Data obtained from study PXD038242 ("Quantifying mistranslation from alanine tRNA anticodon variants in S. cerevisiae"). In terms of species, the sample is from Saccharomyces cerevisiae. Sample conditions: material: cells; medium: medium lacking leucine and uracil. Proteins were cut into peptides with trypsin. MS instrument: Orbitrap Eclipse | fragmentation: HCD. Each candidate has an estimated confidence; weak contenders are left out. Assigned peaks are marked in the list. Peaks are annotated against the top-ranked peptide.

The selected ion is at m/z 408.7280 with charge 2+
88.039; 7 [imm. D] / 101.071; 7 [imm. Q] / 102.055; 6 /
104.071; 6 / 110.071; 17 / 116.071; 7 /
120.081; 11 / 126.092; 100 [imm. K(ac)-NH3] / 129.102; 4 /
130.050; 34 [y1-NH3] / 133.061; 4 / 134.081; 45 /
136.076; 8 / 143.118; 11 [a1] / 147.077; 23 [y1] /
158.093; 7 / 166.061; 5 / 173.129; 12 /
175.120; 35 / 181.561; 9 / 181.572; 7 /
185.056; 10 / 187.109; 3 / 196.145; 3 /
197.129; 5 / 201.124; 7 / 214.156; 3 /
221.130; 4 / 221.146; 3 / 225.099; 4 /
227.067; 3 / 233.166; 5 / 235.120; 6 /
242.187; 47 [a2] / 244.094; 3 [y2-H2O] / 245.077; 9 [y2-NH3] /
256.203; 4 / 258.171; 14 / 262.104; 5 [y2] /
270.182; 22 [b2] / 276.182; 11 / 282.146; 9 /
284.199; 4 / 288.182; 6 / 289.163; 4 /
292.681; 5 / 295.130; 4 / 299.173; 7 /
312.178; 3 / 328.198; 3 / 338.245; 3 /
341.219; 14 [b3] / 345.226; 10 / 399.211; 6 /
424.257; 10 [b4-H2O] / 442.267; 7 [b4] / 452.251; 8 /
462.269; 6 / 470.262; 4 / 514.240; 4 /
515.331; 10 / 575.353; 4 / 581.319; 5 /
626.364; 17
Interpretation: K[Acetyl]VATLDQ - 0.99
Mods: acetylation on K1
Chemical formula: C35H61N9O13
Monoisotopic mass: 815.4389 Da
Mass error: +3.1 ppm
Explained intensity: 43%
Cleavages seen: 5 of 6
Protein's organism: Saccharomyces cerevisiae
Measured neutral mass: 815.441 Da
Residues the ladder does not order: K1-V2